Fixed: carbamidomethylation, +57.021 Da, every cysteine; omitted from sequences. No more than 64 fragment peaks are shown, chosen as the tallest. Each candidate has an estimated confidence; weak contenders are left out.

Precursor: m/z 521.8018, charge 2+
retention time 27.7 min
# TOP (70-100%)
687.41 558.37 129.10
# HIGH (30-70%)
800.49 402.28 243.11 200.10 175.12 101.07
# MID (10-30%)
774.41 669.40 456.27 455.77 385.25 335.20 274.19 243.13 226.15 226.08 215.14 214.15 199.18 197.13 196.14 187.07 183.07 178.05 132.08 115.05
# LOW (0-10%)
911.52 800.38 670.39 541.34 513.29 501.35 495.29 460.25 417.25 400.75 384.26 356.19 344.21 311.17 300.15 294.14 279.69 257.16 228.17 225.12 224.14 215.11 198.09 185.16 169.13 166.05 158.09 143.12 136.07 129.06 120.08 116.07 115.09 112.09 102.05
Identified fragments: y1 +R at 175.12; y2 +V at 274.19; y3 +K at 402.28; y4 +V at 501.35; y5 +G at 558.37; y5^2 at 279.69; y6 +E at 687.41; y6^2 at 344.21; y7 +L at 800.49; y7^2 at 400.75; b1 +(carb)-A at 115.05; b2 +Q at 243.11; b3 +L at 356.19; y1-NH3 at 158.09; y2-NH3 at 257.16; y3-NH3 at 385.25; y5-NH3 at 541.34; y6-H2O at 669.40; y6-H2O^2 at 335.20; y8-NH3 at 911.52; y8-H2O^2 at 455.77; y8-NH3^2 at 456.27; b2-NH3 at 226.08; a2 at 215.11; precursor-NH3^2 at 513.29; internal EG at 187.07; internal LE-CO at 215.14; internal LE-H2O at 225.12; internal VK at 228.17; internal LE at 243.13; internal LEG at 300.15; internal GVKV at 384.26; imm Q at 101.07; imm E at 102.05; imm R-NH3 at 112.09
Proposed sequence: (carb)-AQLEGVKVR (90%)
PTMs: carbamylation on the N-terminus
Monoisotopic mass: 1041.5931 Da
Precursor mass error: -3.9 ppm
Cleavages seen: 8 of 8
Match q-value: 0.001
From protein: Large ribosomal subunit protein bL9 (rplI, Q9X8U5)
Protein positions: 70-78
Taxon: Streptomyces coelicolor
Neutral mass: 1041.589 Da
Residues the ladder does not order: none

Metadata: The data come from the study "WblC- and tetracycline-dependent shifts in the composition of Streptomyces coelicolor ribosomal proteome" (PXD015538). Organism(s): Streptomyces coelicolor A3(2). Experimental condition: strain: A3(2); material: 70S ribosome fraction; genotype: wild type; treatment: untreated. The peptides come from proteins digested with trypsin. How were the spectra acquired? On Q Exactive, using HCD.